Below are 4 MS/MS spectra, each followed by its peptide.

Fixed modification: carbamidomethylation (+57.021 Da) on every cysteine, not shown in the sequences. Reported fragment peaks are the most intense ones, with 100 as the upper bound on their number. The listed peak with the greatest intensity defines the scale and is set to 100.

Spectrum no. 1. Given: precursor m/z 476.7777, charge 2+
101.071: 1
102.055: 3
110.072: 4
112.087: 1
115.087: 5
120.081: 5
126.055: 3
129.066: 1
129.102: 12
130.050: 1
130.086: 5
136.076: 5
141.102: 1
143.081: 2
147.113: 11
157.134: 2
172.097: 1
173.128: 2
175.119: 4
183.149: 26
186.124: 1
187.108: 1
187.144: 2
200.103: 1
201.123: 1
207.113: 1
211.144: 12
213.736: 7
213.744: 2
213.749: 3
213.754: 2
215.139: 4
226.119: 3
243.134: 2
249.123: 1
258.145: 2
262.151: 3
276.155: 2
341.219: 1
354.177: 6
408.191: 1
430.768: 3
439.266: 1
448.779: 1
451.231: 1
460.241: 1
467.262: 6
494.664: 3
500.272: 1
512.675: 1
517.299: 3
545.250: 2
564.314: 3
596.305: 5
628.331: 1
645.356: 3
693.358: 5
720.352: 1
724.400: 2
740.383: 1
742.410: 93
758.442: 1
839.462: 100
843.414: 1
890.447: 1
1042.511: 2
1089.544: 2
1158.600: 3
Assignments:
147.113	y1
276.155	y2
517.299	y4
645.356	y5
742.410	y6
839.462	y7
211.144	b2
564.314	b5
129.102	y1-18
130.086	y1-17
258.145	y2-18
500.272	y4-17
628.331	y5-17
724.400	y6-18
183.149	a2
215.139	internal IE-28
226.119	internal PQ
243.134	internal IE
354.177	internal PQQ
451.231	internal PPQQ
467.262	internal PQQI
596.305	internal PQQIE
693.358	internal PPQQIE
101.071	Imm-Q
102.055	Imm-E
Best hit: LPPQQIEK (0.99)
Modified residues: none | Calculated mass: 951.5389 Da

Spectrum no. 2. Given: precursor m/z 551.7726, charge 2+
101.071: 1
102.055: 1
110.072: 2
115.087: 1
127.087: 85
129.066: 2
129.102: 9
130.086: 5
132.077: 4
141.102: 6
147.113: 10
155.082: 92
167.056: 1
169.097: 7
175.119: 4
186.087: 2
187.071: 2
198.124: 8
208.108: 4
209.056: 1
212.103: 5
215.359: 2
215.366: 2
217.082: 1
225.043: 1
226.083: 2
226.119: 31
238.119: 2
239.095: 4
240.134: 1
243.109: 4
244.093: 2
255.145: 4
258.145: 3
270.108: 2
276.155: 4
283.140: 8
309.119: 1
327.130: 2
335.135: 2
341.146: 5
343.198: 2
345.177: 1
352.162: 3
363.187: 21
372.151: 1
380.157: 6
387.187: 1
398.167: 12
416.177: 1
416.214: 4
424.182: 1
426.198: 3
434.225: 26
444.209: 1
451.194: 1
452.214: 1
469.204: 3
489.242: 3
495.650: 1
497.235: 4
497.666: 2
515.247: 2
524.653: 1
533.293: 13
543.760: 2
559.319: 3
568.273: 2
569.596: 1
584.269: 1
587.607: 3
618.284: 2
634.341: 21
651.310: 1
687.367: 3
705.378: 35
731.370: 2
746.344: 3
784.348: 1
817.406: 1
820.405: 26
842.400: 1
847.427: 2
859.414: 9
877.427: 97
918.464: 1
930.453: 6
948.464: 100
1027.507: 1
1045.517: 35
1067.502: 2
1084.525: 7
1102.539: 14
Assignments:
147.113	y1
276.155	y2
363.187	y3
434.225	y4
533.293	y5
634.341	y6
705.378	y7
820.405	y8
877.427	y9
948.464	y10
1045.517	y11
155.082	b2
226.119	b3
283.140	b4
398.167	b5
469.204	b6
129.102	y1-18
130.086	y1-17
258.145	y2-18
345.177	y3-18
416.214	y4-18
687.367	y7-18
859.414	y9-18
930.453	y10-18
1027.507	y11-18
208.108	b3-18
380.157	b5-18
451.194	b6-18
651.310	b8-18
127.087	a2
198.124	a3
255.145	a4
1102.539	parent
101.071	internal AG-28
129.066	internal AG
141.102	internal PA-28
169.097	internal PA
187.071	internal DA
217.082	internal SE
244.093	internal AGD
341.146	internal PAGD
343.198	internal ATVA
387.187	internal DATV
102.055	Imm-E
Best hit: GPAGDATVASEK (0.99)
Modified residues: none | Calculated mass: 1101.5302 Da

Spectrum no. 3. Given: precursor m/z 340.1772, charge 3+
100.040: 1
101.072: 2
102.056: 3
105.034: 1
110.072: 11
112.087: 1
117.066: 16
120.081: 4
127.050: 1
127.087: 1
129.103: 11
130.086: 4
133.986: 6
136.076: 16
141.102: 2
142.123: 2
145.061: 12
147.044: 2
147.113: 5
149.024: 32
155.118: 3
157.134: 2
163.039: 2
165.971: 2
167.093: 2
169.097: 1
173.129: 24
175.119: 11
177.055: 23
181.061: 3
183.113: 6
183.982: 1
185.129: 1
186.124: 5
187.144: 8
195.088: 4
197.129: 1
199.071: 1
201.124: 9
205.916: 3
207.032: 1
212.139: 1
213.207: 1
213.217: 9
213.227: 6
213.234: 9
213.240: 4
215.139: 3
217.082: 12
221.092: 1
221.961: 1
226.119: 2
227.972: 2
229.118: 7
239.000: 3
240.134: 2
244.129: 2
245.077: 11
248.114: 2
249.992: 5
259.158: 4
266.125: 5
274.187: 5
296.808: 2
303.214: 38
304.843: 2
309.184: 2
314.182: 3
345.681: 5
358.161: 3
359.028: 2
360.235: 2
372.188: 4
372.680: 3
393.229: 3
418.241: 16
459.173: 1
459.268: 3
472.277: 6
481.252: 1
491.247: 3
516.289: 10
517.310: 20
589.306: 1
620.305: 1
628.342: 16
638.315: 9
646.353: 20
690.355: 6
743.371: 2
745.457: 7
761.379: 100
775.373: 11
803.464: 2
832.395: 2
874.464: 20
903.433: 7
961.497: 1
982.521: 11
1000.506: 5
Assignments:
175.119	y1
303.214	y2
418.241	y3
517.310	y4
259.158	y4^2+
646.353	y5
761.379	y6
874.464	y7
961.497	y8
481.252	y8^2+
145.061	b2
628.342	y5-18
743.371	y6-18
372.188	y6-18^2+
372.680	y6-17^2+
127.050	b2-18
240.134	b3-18
117.066	a2
173.129	internal SI-28
183.113	internal SI-18
201.124	internal SI
217.082	internal DE-28
229.118	internal ID
244.129	internal DK
245.077	internal DE
358.161	internal IDE
459.173	internal DEVD
102.056	Imm-E
112.087	Imm-R-17
Best hit: GSIDEVDKR (0.99)
Modified residues: none | Calculated mass: 1017.5091 Da

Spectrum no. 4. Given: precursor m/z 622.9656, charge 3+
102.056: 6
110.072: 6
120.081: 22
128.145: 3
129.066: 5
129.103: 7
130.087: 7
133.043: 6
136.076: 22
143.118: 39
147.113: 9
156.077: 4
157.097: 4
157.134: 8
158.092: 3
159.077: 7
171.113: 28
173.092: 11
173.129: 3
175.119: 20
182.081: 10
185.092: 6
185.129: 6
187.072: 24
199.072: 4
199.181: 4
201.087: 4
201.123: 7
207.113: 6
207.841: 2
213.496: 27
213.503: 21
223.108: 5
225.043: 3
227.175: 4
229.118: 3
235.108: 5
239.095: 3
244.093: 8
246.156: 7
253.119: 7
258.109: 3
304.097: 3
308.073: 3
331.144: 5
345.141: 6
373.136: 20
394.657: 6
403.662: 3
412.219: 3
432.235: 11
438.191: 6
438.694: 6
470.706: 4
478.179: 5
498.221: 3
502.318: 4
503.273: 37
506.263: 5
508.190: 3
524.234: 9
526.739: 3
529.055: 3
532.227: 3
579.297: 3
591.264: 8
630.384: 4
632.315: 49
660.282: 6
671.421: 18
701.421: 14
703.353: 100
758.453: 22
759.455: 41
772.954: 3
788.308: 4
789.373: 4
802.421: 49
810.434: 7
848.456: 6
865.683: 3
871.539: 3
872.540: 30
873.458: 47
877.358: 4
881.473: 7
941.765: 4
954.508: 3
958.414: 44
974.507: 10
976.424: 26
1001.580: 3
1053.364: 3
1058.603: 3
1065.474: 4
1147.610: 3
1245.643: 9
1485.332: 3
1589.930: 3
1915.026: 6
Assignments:
175.119	y1
246.156	y2
432.235	y3
503.273	y4
632.315	y5
703.353	y6
802.421	y7
873.458	y8
974.507	y9
171.113	b2
331.144	b3
478.179	b4
591.264	b5
1065.474	b10
158.092	y1-17
660.282	b6-18
976.424	b9-18
143.118	a2
173.092	internal TA
173.129	internal LS-28
201.087	internal AE
201.123	internal LS
308.073	internal CM[Oxidation]
508.190	internal CM[Oxidation]LS
102.056	Imm-E
133.043	Imm-C(cam)
Best hit: AVCM[Oxidation]LSNTTAVAEAWAR (0.99)
Modified residues: oxidation on M4 | Calculated mass: 1865.8764 Da

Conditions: Taxon: Homo sapiens. Protease: trypsin. What were the spectra measured on? Q Exactive HF. Fragments with a clear isotope pattern were recalculated as singly charged ions.